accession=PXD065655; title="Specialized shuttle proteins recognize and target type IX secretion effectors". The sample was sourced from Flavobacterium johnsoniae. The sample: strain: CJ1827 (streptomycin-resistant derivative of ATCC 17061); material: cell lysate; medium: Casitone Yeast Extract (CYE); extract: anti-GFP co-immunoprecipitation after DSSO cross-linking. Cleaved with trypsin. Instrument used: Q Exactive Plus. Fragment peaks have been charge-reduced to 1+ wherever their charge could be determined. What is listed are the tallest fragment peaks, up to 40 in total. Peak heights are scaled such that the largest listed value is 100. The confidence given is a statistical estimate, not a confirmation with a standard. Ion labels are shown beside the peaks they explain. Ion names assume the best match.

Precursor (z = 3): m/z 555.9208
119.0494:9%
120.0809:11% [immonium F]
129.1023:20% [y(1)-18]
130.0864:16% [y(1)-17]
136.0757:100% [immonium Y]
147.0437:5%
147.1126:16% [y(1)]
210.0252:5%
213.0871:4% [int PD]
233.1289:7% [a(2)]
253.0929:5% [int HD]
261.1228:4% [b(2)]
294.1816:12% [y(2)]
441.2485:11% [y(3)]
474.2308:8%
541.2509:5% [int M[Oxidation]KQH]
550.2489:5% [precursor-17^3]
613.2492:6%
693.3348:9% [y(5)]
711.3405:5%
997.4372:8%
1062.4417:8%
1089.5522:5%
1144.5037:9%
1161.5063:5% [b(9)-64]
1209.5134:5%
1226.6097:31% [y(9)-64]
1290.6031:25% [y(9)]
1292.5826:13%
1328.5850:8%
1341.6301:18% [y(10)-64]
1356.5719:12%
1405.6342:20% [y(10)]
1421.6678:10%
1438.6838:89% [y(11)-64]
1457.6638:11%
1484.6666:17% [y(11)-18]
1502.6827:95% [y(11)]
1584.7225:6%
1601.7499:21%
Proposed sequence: YPDH[Carbamidomethyl]M[Oxidation]KQHDFFK
Match confidence: possible, 40%
Close rivals: YPD[Carbamidomethyl]HM[Oxidation]KQHDFFK (unlikely, 20%); YPDHM[Oxidation]K[Carbamidomethyl]QHDFFK (unlikely, 10%)
Same sequence; the site is what is uncertain.
Neutral mass: 1664.741 Da